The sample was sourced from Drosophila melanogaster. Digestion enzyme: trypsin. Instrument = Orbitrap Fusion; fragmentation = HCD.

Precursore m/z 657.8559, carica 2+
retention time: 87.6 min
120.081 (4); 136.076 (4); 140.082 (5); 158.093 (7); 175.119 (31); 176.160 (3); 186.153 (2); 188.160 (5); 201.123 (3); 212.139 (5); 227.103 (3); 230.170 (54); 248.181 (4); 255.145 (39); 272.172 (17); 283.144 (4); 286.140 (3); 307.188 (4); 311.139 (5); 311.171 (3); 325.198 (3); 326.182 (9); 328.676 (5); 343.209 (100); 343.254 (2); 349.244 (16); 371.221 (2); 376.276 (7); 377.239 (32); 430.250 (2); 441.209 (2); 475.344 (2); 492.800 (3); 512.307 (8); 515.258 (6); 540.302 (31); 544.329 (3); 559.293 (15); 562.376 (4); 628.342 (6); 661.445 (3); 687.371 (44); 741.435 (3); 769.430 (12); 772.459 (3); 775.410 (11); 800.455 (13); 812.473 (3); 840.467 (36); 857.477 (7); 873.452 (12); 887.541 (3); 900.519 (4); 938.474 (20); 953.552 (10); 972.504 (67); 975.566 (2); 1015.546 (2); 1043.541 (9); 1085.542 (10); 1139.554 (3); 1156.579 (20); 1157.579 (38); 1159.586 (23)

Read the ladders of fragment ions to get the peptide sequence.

Precursor m/z = 657.8559, charge = 2+, neutral mass = 1313.697 Da.

We read the y series from the C-terminus, starting from water plus a proton (19.018):
y1 175.119: +156.101 = R
y2 272.172: +97.053 = P
y3 343.209: +71.037 = A
y5 515.258: +172.049 = a mass that would fit D + G
y6 628.342: +113.084 = L/I
y7 775.410: +147.068 = F
y8 938.474: +163.064 = Y
Remaining mass between the last y ion and MH+: 376.23 = F with the terminal +229.16

b ladder, read from the N-terminal end, beginning with a proton (1.007):
b1 377.239: +376.232 = F with the terminal +229.16
b2 540.302: +163.063 = Y
b3 687.371: +147.069 = F
b4 800.455: +113.084 = L/I
b5 857.477: +57.022 = G
b6 972.504: +115.027 = D
b7 1043.541: +71.037 = A
Last b ion to whole peptide (MH+, less water): 253.15 = a mass that would fit P + R

The peptide comes out as (+229.16)-FYFIGDAPR, calculated mass 1313.697 Da. Caveat: nothing in these steps tells L from I.

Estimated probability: 99%
Annotated peaks: [(120.081, "imm F"), (136.076, "imm Y"), (158.093, "y1-NH3"), (175.119, "y1"), (230.170, "cleaved tag"), (255.145, "y2-NH3"), (272.172, "y2"), (283.144, "internal-YF-CO"), (286.140, "internal-IGD"), (311.139, "internal-YF"), (325.198, "y3-H2O"), (326.182, "y3-NH3"), (343.209, "y3"), (349.244, "a1"), (377.239, "b1"), (441.209, "y4-NH3"), (512.307, "a2"), (515.258, "y5"), (540.302, "b2"), (628.342, "y6"), (687.371, "b3"), (772.459, "a4"), (775.410, "y7"), (800.455, "b4"), (857.477, "b5"), (938.474, "y8"), (972.504, "b6"), (1015.546, "a7"), (1043.541, "b7")]